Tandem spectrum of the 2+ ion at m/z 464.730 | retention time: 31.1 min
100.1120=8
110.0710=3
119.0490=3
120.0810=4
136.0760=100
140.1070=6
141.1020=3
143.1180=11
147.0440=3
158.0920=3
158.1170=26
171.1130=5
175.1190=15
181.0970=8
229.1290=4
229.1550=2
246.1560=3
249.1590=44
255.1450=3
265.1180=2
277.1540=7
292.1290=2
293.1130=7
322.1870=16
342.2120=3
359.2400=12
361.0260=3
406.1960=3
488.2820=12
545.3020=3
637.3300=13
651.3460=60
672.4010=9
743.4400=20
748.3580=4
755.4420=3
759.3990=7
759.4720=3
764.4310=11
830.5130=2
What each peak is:
* 175.1190 = y1
* 322.1870 = y2
* 637.3300 = y5
* 292.1290 = b2
* 158.0920 = y1-NH3
* 748.3580 = y6-NH3
* 120.0810 = immonium F
* 136.0760 = immonium Y
Interpretation: YQSLDFR
Estimated confidence: favoured, 80%
Not ruled out: none of these - outside chance, 20%
Probable second peptide in the scan: YLYEIAR/2 at m/z 464.25, with y2 246.1560, b2 277.1540, y3 359.2400, y4 488.2820, y5 651.3460, y6 764.4310

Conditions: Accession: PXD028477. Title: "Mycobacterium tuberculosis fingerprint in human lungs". The study covers Homo sapiens and Mycobacterium tuberculosis H37Rv. Conditions of this sample: material: exhaled breath condensate; extract: total protein, trypsin digest. The proteins were cleaved with trypsin. Instrument for these spectra: Q Exactive HF-X.